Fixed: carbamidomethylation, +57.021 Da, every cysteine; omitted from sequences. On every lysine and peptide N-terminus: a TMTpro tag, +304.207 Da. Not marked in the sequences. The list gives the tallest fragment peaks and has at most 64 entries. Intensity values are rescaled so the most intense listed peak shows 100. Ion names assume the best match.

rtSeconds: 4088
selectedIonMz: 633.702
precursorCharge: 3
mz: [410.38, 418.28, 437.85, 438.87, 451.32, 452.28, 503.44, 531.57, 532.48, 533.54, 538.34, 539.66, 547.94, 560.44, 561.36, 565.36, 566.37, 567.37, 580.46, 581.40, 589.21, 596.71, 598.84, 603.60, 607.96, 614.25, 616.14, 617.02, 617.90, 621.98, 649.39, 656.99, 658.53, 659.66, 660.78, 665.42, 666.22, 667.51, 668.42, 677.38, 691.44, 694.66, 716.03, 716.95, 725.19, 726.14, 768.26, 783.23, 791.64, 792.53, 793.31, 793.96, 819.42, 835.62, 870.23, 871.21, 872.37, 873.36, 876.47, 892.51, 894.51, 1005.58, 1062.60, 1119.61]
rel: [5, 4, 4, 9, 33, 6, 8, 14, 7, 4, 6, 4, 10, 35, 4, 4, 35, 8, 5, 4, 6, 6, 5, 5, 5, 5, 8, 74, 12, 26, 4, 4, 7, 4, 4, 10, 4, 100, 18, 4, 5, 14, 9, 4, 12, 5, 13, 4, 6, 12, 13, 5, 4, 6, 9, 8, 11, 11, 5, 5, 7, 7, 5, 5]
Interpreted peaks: [(451.32, "y1"), (566.37, "y2"), (894.51, "y6"), (418.28, "b1"), (531.57, "b2"), (691.44, "b3"), (835.62, "b5"), (892.51, "b6"), (1005.58, "b7"), (1062.60, "b8"), (1119.61, "b9"), (560.44, "b9^2"), (617.02, "b10^2"), (725.19, "b12^2"), (649.39, "y3-H2O"), (438.87, "y6-H2O^2"), (716.03, "b12-H2O^2"), (667.51, "y3 or b11^2"), (452.28, "y1 isotope"), (567.37, "y2 isotope")]
Peptide candidates: {"IICGSGLGGLTDK": "99%"}
Molecular formula: C70[13C]14H145N17[15N]4O25S
Calculated monoisotopic mass: 1898.0792 Da
Explained intensity: 54%
Cleavages seen: 11 of 12
From protein: Purine nucleoside phosphorylase (PNP, P00491)
Protein positions: 29-41

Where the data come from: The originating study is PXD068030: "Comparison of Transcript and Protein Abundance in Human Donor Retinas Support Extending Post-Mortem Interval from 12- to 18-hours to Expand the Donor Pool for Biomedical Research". Species of origin: Homo sapiens. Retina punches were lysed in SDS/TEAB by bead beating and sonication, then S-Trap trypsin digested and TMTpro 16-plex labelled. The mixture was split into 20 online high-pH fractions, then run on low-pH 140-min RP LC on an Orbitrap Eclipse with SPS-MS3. Sample conditions: material: retina (macular punch inferior to fovea); mixed in multiplex: post-mortem interval 12 h and 18 h, 7 donors; fraction: high pH fraction 32% acetonitrile. Peptides were produced with trypsin as the protease. MS2 spectra: CID, acquired on Orbitrap Eclipse. Fragment tolerance: 0.5 m/z.